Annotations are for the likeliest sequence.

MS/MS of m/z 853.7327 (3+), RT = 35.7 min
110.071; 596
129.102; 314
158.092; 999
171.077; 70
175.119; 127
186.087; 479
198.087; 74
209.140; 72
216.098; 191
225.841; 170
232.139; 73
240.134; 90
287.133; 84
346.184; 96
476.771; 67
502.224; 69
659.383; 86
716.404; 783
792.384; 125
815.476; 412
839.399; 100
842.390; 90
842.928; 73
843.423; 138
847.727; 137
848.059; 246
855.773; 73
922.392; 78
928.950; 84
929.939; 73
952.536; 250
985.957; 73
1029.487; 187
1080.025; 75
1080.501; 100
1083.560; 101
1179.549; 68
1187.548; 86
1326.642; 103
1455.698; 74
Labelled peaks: 175.119 y1 | 232.139 y2 | 346.184 y3 | 659.383 y6 | 716.404 y7 | 815.476 y8 | 952.536 y9 | 476.771 y9^2 | 1083.560 y10 | 1326.642 y12 | 1455.698 y13 | 842.928 y15^2 | 928.950 y17^2 | 985.957 y18^2 | 1029.487 y19^2 | 1080.025 y20^2 | 1187.548 y22^2 | 186.087 b2 | 287.133 b3 | 502.224 b5 | 922.392 b17^2 | 158.092 a2 | 847.727 prec-H2O^3 | 848.059 prec-NH3^3 | 198.087 internal TN-H2O | 216.098 internal TN | 110.071 imm H | 843.423 y15^2 iso1
Sequence: (+57.02)-GATNTSNGDTKENEMHVGSLLNGR - leaning, 75%
Precursor neutral mass: 2558.176 Da

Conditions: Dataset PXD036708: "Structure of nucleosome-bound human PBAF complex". The sample under study is from Homo sapiens. The digesting enzyme was trypsin. Spectra from Q Exactive, fragmentation method HCD.